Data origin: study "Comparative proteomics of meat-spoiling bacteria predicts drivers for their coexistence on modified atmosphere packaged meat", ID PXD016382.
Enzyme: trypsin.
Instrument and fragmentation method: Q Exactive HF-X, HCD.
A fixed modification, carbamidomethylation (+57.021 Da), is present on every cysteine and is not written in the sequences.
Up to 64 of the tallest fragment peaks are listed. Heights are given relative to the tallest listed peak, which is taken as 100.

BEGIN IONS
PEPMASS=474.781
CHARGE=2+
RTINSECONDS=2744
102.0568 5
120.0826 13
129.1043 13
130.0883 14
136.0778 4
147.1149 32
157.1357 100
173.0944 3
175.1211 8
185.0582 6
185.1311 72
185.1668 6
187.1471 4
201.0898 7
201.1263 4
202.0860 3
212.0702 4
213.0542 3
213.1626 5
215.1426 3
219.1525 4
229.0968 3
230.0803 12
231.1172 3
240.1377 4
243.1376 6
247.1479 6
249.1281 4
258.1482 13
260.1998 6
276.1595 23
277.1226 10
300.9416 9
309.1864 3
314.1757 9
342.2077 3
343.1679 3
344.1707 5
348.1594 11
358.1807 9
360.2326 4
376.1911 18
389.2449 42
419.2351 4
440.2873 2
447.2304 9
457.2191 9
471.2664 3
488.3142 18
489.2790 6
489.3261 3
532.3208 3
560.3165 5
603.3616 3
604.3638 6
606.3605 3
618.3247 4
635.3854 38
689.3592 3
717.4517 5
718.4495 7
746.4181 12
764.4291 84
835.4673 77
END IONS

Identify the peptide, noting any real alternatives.
* LAEFVLEK [99%]

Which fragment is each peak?
y1 147.11
y2 276.16
y3 389.24
y4 488.31
y5 635.39
y6 764.43
y7 835.47
b2 185.13
b3 314.18
b5 560.32
y1-H2O 129.10
y1-NH3 130.09
y2-H2O 258.15
y6-H2O 746.42
a2 157.14
a5 532.32
internal AE-CO 173.09
internal VL-CO 185.17
internal AE 201.09
internal VL 213.16
internal LE-CO 215.14
internal FV-CO 219.15
internal LE 243.14
internal FV 247.15
internal EF-CO 249.13
internal EF 277.12
internal VLE 342.21
internal AEF 348.16
internal EFV-H2O 358.18
internal FVL 360.23
internal EFV 376.19
internal AEFV 447.23
internal EFVL 489.28
immonium E 102.06
immonium F 120.08

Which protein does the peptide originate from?
Phosphoglucosamine mutase (glmM, A0A2R7ZWE5, Carnobacterium divergens), residues 227 to 234; the same sequence is also encoded elsewhere (other genes: 1).